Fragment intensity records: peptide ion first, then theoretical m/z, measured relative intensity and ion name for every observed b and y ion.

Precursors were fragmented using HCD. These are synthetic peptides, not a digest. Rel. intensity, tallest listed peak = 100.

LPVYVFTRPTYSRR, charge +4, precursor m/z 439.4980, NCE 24
{175.119, 2} y1
{211.144, 6} b2
{390.212, 1} y6++
{428.239, 5} y10+++
{482.593, 38} y11+++
{515.616, 58} y12+++
{518.786, 2} y8++
{547.967, 100} y13+++
{592.320, 11} y9++
{641.854, 9} y10++
{723.386, 18} y11++
{772.920, 2} y12++

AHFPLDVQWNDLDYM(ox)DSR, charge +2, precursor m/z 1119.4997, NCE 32
{175.119, 4} y1
{209.103, 90} b2
{262.151, 24} y2
{356.172, 100} b3
{377.178, 4} y3
{681.336, 7} b6
{687.277, 14} y5
{780.404, 8} b7
{802.304, 4} y6
{908.462, 4} b8
{915.388, 7} y7
{1015.452, 6} y16++
{1144.458, 7} y9
{1330.537, 10} y10
{1458.595, 6} y11
{1557.664, 8} y12
{1672.691, 4} y13
{1785.775, 3} y14
{1882.828, 16} y15

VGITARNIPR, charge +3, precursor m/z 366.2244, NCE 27
{157.097, 2} b2
{175.119, 2} y1
{272.172, 2} y2
{363.722, 2} y6++
{414.246, 15} y7++
{470.788, 17} y8++
{499.299, 100} y4
{726.437, 1} y6

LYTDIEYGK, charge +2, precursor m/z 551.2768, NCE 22
{204.134, 2} y2
{277.155, 37} b2
{367.198, 5} y3
{378.202, 5} b3
{413.203, 2} y7++
{493.229, 2} b4
{494.735, 4} y8++
{496.240, 4} y4
{606.313, 1} b5
{609.324, 5} y5
{724.351, 11} y6
{825.399, 100} y7
{988.462, 13} y8

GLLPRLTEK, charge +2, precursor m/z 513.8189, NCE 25
{147.113, 23} y1
{171.113, 20} b2
{276.155, 6} y2
{284.197, 18} b3
{372.224, 27} y6++
{377.203, 2} y3
{428.766, 41} y7++
{485.308, 2} y8++
{646.388, 2} y5
{650.435, 3} b6
{743.441, 100} y6
{751.482, 8} b7
{856.525, 21} y7
{880.525, 35} b8

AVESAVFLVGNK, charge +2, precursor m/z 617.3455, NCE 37
{147.113, 20} y1
{171.113, 100} b2
{261.156, 41} y2
{300.155, 13} b3
{318.177, 96} y3
{387.187, 17} b4
{417.246, 76} y4
{458.225, 7} b5
{530.330, 41} y5
{557.293, 3} b6
{677.398, 63} y6
{704.361, 2} b7
{776.466, 28} y7
{847.504, 15} y8
{934.536, 24} y9
{1063.578, 24} y10

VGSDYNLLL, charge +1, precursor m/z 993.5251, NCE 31
{245.186, 7} y2
{359.156, 33} b4
{522.219, 25} b5
{636.262, 32} b6
{749.346, 100} b7
{862.430, 24} b8

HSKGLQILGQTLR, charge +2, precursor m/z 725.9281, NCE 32
{175.119, 25} y1
{225.098, 84} b2
{353.193, 11} b3
{389.251, 5} y3
{410.215, 7} b4
{523.299, 9} b5
{574.331, 27} y5
{613.883, 36} y11++
{651.357, 7} b6
{657.399, 27} y12++
{687.415, 27} y6
{764.441, 7} b7
{800.499, 32} y7
{877.525, 7} b8
{928.557, 45} y8
{1041.641, 14} y9
{1098.663, 100} y10
{1226.758, 61} y11
{1276.737, 5} b12
{1313.790, 39} y12

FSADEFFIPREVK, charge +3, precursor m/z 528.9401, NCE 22
{147.113, 1} y1
{235.108, 24} b2
{246.181, 6} y2
{314.692, 1} y5++
{421.172, 2} b4
{444.769, 1} y7++
{518.303, 5} y8++
{582.824, 8} y9++
{628.378, 7} y5
{640.338, 18} y10++
{670.320, 4} b11++
{675.856, 100} y11++
{719.372, 70} y12++
{741.462, 2} y6
{844.351, 1} b7
{888.530, 1} y7

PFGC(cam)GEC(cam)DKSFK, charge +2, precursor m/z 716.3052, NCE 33
{147.113, 20} y1
{245.128, 40} b2
{294.181, 20} y2
{302.150, 25} b3
{381.213, 27} y3
{462.181, 9} b4
{485.719, 3} y8++
{509.308, 34} y4
{519.202, 2} b5
{565.734, 12} y9++
{569.718, 5} b10++
{594.245, 33} y10++
{624.335, 9} y5
{643.252, 4} b11++
{648.245, 10} b6
{667.779, 55} y11++
{784.366, 17} y6
{808.275, 6} b7
{913.408, 8} y7
{923.302, 17} b8
{970.430, 39} y8
{1051.397, 8} b9
{1130.460, 17} y9
{1138.429, 5} b10
{1187.482, 100} y10
{1285.498, 6} b11
{1334.550, 34} y11

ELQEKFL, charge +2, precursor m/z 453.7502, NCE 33
{132.102, 100} y1
{243.134, 21} b2
{279.170, 57} y2
{314.669, 5} b5++
{332.687, 8} y5++
{371.193, 12} b3
{388.203, 4} b6++
{407.265, 87} y3
{536.308, 51} y4
{664.366, 34} y5
{775.398, 12} b6
{777.451, 4} y6

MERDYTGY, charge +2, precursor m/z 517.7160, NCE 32
{182.081, 100} y1
{239.103, 64} y2
{261.090, 4} b2
{266.613, 2} b4++
{340.150, 5} y3
{398.668, 2} b6++
{417.191, 8} b3
{427.179, 3} b7++
{532.218, 29} b4
{695.282, 27} b5
{774.342, 14} y6
{796.329, 42} b6
{853.351, 67} b7
{903.384, 18} y7